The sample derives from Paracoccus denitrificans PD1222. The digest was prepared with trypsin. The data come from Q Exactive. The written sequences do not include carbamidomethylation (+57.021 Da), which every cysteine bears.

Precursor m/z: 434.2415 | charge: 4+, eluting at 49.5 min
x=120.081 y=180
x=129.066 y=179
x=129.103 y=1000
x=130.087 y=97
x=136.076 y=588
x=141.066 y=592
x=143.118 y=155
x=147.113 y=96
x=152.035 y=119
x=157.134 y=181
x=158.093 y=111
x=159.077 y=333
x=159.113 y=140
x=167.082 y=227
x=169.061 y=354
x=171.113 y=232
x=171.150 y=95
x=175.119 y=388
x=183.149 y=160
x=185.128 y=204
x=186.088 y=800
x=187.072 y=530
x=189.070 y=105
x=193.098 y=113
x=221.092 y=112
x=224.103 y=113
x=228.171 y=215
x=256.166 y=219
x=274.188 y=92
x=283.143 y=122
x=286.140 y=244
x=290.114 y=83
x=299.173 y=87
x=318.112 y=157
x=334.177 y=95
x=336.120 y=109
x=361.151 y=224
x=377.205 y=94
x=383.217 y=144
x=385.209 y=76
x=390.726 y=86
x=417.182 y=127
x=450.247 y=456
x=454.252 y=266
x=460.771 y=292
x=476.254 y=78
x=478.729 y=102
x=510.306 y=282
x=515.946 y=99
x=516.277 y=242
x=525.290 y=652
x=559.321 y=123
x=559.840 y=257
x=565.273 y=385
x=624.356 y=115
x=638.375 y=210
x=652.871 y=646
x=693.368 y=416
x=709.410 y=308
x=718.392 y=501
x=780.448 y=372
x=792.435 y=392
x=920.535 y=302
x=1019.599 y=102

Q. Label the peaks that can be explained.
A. 652.871 -> y12++ | 718.392 -> y13++ | 450.247 -> y4 | 693.368 -> y6 | 792.435 -> y7 | 175.119 -> y1 | 565.273 -> y5 | 920.535 -> y8 | 460.771 -> y8++ | 510.306 -> y9++ | 559.840 -> y10++ | 286.140 -> GEV internal | 171.113 -> b2 | 120.081 -> F immonium | 318.112 -> MGE internal | 143.118 -> a2 | 417.182 -> MGEV internal | 283.143 -> y5++ | 624.356 -> y11++ | 158.093 -> y1-NH3 | 1019.599 -> y9 | 299.173 -> b3 | 385.209 -> GEVV internal

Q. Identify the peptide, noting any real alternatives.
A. LGQMGEVVKVKDGFAR
Probability correct: 99%
Alternatives: none in contention
Another precursor seems to contribute: ADGYIAAIAAAHR [z=3] - 187.072 -> b2 | 383.217 -> y3 | 454.252 -> y4 | 525.290 -> y5 | 638.375 -> y6 | 709.410 -> y7 | 780.448 -> y8